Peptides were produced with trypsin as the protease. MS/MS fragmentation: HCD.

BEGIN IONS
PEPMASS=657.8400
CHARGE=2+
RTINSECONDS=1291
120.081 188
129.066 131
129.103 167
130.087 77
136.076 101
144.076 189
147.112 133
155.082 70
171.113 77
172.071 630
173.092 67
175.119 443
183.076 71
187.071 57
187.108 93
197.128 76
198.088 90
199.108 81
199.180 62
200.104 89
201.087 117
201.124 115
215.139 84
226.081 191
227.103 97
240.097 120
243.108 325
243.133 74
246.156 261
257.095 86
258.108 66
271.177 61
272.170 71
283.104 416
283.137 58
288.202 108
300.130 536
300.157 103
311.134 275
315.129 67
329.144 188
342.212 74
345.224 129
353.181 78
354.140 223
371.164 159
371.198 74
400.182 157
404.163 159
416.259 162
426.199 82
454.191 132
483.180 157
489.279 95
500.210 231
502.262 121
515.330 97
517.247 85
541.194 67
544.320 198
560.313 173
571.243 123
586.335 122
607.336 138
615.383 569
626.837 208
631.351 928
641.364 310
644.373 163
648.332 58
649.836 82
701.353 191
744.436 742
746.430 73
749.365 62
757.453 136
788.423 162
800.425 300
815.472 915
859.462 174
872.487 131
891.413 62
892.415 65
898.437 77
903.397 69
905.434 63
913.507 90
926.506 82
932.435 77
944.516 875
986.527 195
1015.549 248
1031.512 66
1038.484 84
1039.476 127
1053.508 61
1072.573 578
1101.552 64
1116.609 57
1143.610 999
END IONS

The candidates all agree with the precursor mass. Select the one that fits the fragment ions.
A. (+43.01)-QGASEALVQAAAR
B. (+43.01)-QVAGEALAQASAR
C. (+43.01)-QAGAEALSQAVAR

(C)

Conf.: 99%
Peak annotations: 175.12 is y1 +R, 246.16 is y2 +A, 345.22 is y3 +V, 416.26 is y4 +A, 544.32 is y5 +Q, 631.35 is y6 +S, 744.44 is y7 +L, 815.47 is y8 +A, 944.52 is y9 +E, 1015.55 is y10 +A, 1072.57 is y11 +G, 1143.61 is y12 +A, 172.07 is b1 +(+43.01)-Q, 243.11 is b2 +A, 300.13 is b3 +G, 371.16 is b4 +A, 500.21 is b5 +E, 571.24 is b6 +A, 926.51 is y9-H2O, 226.08 is b2-NH3, 283.10 is b3-NH3, 354.14 is b4-NH3, 483.18 is b5-NH3, 144.08 is a1, 129.07 is internal AG, 171.11 is internal AV, 173.09 is internal AE-CO, 183.08 is internal AE-H2O, 200.10 is internal QA, 201.09 is internal AE, 201.12 is internal LS, 240.10 is internal GAE-H2O, 258.11 is internal GAE, 329.14 is internal AGAE